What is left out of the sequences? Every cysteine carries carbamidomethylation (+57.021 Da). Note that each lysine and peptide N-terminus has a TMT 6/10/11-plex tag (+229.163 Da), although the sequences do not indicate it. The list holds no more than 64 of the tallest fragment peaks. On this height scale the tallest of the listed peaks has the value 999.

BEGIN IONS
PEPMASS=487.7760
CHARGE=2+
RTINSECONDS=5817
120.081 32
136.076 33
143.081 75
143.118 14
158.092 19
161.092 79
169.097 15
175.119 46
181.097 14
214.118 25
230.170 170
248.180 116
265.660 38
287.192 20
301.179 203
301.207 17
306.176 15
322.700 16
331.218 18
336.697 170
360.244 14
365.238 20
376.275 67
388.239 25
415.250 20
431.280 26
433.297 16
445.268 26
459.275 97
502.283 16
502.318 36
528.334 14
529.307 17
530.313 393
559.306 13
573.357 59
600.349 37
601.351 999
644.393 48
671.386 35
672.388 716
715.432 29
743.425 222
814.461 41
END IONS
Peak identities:
m/z 161.09: y2 +AA
m/z 287.19: b1 +G
m/z 388.24: b2 +T
m/z 459.28: b3 +A
m/z 530.31: b4 +A
m/z 601.35: b5 +A
m/z 672.39: b6 +A
m/z 743.43: b7 +A
m/z 814.46: b8 +A
m/z 143.08: y2-H2O
m/z 214.12: y3-H2O
m/z 360.24: a2
m/z 431.28: a3
m/z 502.32: a4
m/z 573.36: a5
m/z 644.39: a6
m/z 715.43: a7
m/z 230.17: cleaved tag
First choice: GTAAAAAAAA
Match probability: 0.99
Alternatives: none
Modifications: only the fixed ones
Molecular formula: C38[13C]4H72N11[15N]O14
Mass error: -2.2 ppm
Intensity explained: 75%
Bonds covered: 8 of 9
Observed mass: 973.537 Da
Peptide ends: one end was not made by the enzyme

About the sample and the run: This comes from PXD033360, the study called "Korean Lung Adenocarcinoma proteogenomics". Source species: Homo sapiens. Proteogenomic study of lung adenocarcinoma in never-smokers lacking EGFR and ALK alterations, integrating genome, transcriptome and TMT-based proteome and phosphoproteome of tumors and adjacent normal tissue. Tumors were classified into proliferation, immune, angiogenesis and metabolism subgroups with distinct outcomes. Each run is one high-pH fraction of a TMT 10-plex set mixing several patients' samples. Conditions of this sample: material: lung tissue; clinical group: never-smoker lung adenocarcinoma without EGFR or ALK alteration; extract: tryptic peptides, high-pH reversed-phase fraction, global proteome; fraction: 24. The protein sample was treated with trypsin for digestion. Spectra from Q Exactive, fragmentation method HCD.